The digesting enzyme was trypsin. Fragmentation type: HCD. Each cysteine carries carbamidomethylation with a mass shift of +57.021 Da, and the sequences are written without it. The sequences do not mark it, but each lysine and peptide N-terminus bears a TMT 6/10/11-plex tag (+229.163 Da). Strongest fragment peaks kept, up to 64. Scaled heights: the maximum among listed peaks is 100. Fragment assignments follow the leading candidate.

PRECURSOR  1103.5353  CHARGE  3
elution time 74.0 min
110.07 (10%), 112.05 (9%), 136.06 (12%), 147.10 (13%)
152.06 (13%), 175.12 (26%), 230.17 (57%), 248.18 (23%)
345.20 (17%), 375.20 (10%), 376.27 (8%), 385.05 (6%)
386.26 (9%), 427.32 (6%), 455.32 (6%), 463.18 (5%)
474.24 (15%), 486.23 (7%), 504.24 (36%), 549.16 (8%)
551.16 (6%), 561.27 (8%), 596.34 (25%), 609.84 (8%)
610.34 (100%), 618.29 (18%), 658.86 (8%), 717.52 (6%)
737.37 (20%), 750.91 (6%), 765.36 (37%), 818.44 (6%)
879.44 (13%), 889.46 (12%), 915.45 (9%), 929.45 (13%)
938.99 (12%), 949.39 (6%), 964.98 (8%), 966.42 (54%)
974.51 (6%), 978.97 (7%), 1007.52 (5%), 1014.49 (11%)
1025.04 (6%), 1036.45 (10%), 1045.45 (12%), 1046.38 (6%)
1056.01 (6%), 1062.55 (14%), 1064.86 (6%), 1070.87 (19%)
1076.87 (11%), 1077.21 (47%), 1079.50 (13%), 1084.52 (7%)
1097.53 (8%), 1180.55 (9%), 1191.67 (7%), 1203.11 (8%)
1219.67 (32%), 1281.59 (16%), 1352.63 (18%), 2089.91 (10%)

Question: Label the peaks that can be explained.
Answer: 175.12 = y1+ +R, 375.20 = y3+ +AE, 504.24 = y4+ +E, 966.42 = y8+, 1079.50 = y9+ +L, 1180.55 = y10+ +T, 1281.59 = y11+ +T, 1352.63 = y12+ +A, 2089.91 = y18+, 1045.45 = y18++, 345.20 = b1+ +D, 474.24 = b2+ +E, 561.27 = b3+ +S, 618.29 = b4+ +G, 765.36 = b5+ +F, 1219.67 = b7+ +PK, 610.34 = b7++, 658.86 = b8++ +P, 750.91 = b10++ +PS, 929.45 = b12++ +Y[+79.9663]N, 978.97 = b13++ +V, 1014.49 = b14++ +A, 486.23 = y4-H2O+, 949.39 = y8-NH3+, 1036.45 = y18-H2O++, 1056.01 = b15-H2O++, 737.37 = a5+, 1191.67 = a7+, 1070.87 = precursor-H3PO4+++, 1097.53 = precursor-H2O+++, 427.32 = int. PK-CO, 455.32 = int. PK, 463.18 = int. PSYD, 230.17 = tag ion

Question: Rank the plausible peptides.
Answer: DESGFPKPPSY[+79.9663]NVATTLPSYDEAER
Confidence: very strong, 99%

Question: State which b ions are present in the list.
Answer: b1, b2, b3, b4, b5, b7, b8, b10, b12, b13 and b14.